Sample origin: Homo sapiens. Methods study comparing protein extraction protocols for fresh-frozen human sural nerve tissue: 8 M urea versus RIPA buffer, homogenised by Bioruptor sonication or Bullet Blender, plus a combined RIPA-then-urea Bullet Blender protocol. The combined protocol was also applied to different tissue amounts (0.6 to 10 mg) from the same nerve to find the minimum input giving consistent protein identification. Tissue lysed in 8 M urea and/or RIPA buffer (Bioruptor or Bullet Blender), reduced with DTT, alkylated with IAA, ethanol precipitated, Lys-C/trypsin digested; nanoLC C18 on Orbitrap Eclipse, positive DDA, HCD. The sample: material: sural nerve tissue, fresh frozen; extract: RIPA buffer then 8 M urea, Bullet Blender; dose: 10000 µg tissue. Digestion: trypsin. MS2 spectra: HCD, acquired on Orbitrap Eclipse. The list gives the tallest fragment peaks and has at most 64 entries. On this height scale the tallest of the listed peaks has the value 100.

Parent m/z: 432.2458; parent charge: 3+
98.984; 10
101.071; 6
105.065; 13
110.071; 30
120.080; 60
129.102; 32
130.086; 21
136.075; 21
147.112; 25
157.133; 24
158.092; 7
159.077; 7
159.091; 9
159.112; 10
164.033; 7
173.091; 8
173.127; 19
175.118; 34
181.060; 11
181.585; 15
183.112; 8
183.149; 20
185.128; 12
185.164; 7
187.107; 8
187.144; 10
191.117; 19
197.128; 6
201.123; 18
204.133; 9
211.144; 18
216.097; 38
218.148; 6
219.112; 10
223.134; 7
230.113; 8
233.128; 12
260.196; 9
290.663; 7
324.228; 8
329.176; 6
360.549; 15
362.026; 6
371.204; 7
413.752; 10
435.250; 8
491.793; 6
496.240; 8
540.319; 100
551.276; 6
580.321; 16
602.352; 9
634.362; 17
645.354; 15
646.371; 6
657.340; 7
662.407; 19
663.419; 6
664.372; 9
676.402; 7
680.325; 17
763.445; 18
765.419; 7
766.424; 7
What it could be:
1) SQPLLVPDNRR, confident
Chemical formula: C55H95N19O17
Calculated monoisotopic mass: 1293.7153 Da
Mass error: +0.2 ppm
Matched intensity: 26%
Protein: EH domain-containing protein 2 (EHD2, Q9NZN4)
Location: 259-269
Specificity: one end was not made by the enzyme
Residues the ladder does not order: S1-Q2, L5-V6, P7-D8, N9-R10
Fragment matches:
immonium Q 101.071
y1-NH3 158.092
y1 175.118
b2 216.097
y3++ 223.134
internal-PLL 324.228
y5++ 329.176
y9+++ 360.549
y7++ 435.250
y8++ 491.793
y9++ 540.319
y5 657.340